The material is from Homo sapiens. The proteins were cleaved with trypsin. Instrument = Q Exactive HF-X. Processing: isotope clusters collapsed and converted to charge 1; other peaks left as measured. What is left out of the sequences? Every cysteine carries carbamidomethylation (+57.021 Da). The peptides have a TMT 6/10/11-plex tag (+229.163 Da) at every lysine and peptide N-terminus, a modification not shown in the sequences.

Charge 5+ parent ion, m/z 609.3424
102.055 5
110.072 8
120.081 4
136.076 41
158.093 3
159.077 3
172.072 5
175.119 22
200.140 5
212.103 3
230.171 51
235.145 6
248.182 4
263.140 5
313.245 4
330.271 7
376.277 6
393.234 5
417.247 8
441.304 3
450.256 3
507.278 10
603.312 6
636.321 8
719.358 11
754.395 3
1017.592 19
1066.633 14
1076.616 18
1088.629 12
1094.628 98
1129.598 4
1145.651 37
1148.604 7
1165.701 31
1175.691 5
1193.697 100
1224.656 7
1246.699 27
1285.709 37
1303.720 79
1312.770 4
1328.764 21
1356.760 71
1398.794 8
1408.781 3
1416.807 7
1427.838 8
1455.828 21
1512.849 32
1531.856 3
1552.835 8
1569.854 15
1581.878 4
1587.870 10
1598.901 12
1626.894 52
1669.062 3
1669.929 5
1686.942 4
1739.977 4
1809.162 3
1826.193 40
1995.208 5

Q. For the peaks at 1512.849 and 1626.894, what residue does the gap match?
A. Gap of 114.045 observed, consistent with residue mass 114.043 for asparagine (N).

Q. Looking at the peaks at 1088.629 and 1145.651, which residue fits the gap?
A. The step is 57.022; glycine (G) has residue mass 57.021 and matches it.

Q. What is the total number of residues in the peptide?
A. A total of 23 residues.

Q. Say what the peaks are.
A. 175.119 -> y1, 417.247 -> y3, 603.312 -> y5, 1017.592 -> y7, 1088.629 -> y8, 1145.651 -> y9, 1246.699 -> y10, 1303.720 -> y11, 1416.807 -> y12, 1587.870 -> y14, 1686.942 -> y15, 393.234 -> b1, 450.256 -> b2, 507.278 -> b3, 636.321 -> b4, 1094.628 -> b6, 1193.697 -> b7, 1356.760 -> b8, 1455.828 -> b9, 1512.849 -> b10, 1626.894 -> b11, 1739.977 -> b12, 158.093 -> y1-17, 1285.709 -> y11-18, 1398.794 -> y12-18, 1569.854 -> y14-18, 719.358 -> b5-18, 1076.616 -> b6-18, 1175.691 -> b7-18, 1066.633 -> a6, 1165.701 -> a7, 1328.764 -> a8, 1427.838 -> a9, 1598.901 -> a11, 159.077 -> int. GT, 172.072 -> int. GN, 235.145 -> int. VY-28, 263.140 -> int. VY, 102.055 -> imm. E, 136.076 -> imm. Y, 230.171 -> whole tag

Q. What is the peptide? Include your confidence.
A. YGGETKVYVGNLGTGAGKGELER
Est. probability: 99%

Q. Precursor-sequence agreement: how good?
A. The theoretical value, m/z 609.3424, yields a relative error of +0.1 ppm.